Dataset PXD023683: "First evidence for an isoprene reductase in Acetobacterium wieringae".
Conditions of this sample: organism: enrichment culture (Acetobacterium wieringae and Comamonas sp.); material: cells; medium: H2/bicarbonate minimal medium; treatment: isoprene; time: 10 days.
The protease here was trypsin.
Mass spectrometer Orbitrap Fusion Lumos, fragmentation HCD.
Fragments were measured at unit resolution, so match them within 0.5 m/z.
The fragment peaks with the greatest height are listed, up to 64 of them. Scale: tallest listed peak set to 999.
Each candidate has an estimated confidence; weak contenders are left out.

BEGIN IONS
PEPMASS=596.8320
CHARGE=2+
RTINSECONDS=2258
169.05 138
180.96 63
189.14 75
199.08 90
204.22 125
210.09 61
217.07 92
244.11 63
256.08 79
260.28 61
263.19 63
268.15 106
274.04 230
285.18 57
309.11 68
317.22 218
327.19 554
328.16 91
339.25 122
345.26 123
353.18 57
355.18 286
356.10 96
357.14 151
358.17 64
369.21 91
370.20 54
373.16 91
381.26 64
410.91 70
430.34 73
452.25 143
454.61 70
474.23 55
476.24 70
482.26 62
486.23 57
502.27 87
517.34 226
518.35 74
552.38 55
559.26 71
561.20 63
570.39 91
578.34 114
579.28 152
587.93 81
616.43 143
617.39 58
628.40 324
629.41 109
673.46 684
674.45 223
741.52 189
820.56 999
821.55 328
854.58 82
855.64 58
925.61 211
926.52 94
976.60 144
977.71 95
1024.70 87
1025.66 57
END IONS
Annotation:
189.14  a2
199.08  b2-H2O
204.22  y2
217.07  b2
256.08  b3-H2O
274.04  b3
317.22  y3
345.26  a4
355.18  b4-H2O
356.10  b4-H2O isotope
373.16  b4
410.91  y8^2+
430.34  y4
502.27  b5-H2O
517.34  y5
518.35  y5 isotope
559.26  b6-H2O
587.93  precursor-H2O^2+
616.43  y6
617.39  y6 isotope
673.46  y7
674.45  y7 isotope
820.56  y8
821.55  y8 isotope
976.60  y10
977.71  y10 isotope
Candidates:
1. ESGVFGVSILGK - confident
PTMs: none; Theoretical neutral mass: 1191.6499 Da; Intensity explained: 54%; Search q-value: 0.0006; Observed mass: 1191.649 Da